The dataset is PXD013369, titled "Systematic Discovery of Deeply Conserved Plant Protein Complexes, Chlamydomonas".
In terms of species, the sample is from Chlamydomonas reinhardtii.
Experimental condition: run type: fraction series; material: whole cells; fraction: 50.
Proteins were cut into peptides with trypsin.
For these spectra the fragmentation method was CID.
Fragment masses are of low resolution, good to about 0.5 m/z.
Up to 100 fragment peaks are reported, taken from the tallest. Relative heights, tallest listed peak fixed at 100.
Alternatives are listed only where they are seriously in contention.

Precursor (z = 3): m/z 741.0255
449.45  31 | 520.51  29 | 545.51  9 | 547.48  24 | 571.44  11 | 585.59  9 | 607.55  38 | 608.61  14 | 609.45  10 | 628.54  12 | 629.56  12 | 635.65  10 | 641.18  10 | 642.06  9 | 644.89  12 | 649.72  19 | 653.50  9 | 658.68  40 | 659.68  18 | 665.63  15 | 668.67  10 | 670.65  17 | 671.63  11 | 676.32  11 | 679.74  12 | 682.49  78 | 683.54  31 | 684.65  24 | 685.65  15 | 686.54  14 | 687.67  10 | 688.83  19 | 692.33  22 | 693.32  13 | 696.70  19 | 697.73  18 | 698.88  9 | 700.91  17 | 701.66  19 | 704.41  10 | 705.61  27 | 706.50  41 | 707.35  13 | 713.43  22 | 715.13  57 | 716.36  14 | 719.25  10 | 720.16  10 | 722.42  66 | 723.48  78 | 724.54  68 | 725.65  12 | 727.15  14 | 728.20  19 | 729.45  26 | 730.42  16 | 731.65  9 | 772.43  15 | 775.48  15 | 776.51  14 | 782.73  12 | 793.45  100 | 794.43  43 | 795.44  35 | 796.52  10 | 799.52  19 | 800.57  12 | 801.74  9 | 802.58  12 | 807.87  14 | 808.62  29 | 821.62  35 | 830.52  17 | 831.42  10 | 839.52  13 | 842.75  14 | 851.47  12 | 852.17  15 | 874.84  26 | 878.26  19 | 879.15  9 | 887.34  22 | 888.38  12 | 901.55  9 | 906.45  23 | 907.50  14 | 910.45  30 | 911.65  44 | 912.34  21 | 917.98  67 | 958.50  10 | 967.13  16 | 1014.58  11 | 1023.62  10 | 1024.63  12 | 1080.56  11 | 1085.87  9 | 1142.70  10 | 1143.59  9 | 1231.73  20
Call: SKDDVLATLADWLADSAC[+57.0215]NR - almost certain, 99%
Calculated monoisotopic mass: 2220.0481 Da; Explained intensity: 28%; Backbone bonds with an ion: 12 of 19; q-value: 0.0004; Protein: Coatomer subunit epsilon (CHLRE_13g592450v5, A8IWB5); Protein's organism: Chlamydomonas reinhardtii; Observed mass: 2220.055 Da
Fragment matches: y7 at 793.45, y6 at 722.42, b13^2 at 715.13, y7 M+1 at 794.43, b12^2 or b6 at 658.68, y5 at 607.55, y3 at 449.45, y4 at 520.51, b7 at 729.45, y8 at 906.45, b17^2 at 887.34, y12^2 at 696.70, b8 at 830.52, b18^2 at 967.13, y8 M+1 at 907.50, y5 M+1 at 608.61, y14^2 at 782.73, b10 at 1014.58, b8 M+1 at 831.42, b5 at 545.51